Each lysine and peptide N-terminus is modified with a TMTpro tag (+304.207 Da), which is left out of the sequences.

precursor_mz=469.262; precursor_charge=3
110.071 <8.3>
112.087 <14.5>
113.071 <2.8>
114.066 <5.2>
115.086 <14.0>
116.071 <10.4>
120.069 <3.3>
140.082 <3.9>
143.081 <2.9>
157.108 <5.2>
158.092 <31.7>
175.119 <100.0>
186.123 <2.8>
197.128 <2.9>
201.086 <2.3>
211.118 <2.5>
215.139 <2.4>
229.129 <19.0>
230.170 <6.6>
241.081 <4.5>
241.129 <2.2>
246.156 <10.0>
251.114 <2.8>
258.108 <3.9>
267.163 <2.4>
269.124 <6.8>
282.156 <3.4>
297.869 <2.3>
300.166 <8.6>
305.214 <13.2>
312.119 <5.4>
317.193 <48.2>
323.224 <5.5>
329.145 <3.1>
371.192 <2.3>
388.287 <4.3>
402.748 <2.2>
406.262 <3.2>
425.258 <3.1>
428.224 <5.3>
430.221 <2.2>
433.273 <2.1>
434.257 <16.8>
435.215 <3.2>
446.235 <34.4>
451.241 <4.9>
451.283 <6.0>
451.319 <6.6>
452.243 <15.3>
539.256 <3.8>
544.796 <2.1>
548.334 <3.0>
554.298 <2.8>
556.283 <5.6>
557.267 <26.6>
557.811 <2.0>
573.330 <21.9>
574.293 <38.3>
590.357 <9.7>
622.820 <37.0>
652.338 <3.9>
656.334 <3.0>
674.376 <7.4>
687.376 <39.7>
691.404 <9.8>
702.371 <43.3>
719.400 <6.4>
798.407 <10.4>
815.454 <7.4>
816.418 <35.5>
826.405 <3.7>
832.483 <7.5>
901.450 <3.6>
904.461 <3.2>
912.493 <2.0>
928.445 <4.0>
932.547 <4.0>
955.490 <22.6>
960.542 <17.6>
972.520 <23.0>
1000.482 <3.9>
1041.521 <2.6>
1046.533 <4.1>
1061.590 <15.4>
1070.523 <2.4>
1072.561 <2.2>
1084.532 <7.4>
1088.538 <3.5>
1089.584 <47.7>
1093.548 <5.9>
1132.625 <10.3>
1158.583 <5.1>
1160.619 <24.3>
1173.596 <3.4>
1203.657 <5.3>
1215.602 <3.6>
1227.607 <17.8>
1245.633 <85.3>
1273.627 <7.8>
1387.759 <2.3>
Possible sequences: {"ERELQEAAR": 0.99}
PTMs: only the fixed ones; Matched intensity: 67%; Bonds covered: 8 of 8; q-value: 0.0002; Source protein: Drebrin-like protein (Dbnl, Q62418); Species: Mus musculus; Neutral mass: 1404.764 Da; Order not shown by the fragments: none
Assignments:
| m/z | ion |
|---|---|
| 112.087 | R-17 immonium |
| 115.086 | int AA-28 |
| 143.081 | int AA |
| 157.108 | y1-18 |
| 158.092 | y1-17 |
| 175.119 | y1 |
| 201.086 | int EA |
| 229.129 | y2-17 |
| 246.156 | y2 |
| 258.108 | int QE |
| 300.166 | y3-17 |
| 305.214 | cleaved tag |
| 317.193 | y3 |
| 329.145 | int QEA |
| 371.192 | int ELQ |
| 406.262 | a1 |
| 428.224 | y4-18 |
| 434.257 | b1 |
| 446.235 | y4 |
| 556.283 | y5-18 |
| 557.267 | y5-17 |
| 573.330 | b2-17 |
| 574.293 | y5 |
| 590.357 | b2 |
| 687.376 | y6 |
| 691.404 | a3 |
| 702.371 | b3-17 |
| 719.400 | b3 |
| 798.407 | y7-18 |
| 815.454 | b4-17 |
| 816.418 | y7 |
| 832.483 | b4 |
| 932.547 | a5 |
| 955.490 | y8-17 |
| 960.542 | b5 |
| 972.520 | y8 |
| 1061.590 | a6 |
| 1072.561 | b6-17 |
| 1089.584 | b6 |
| 1132.625 | a7 |
| 1160.619 | b7 |

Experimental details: Organism: Mus musculus. The sample: strain: C57BL/6J; genotype: wild type; mixed in run: ages 6, 15, 24 and 30 months. Enzymatic digestion was performed using trypsin. Instrument for these spectra: Orbitrap Fusion Lumos.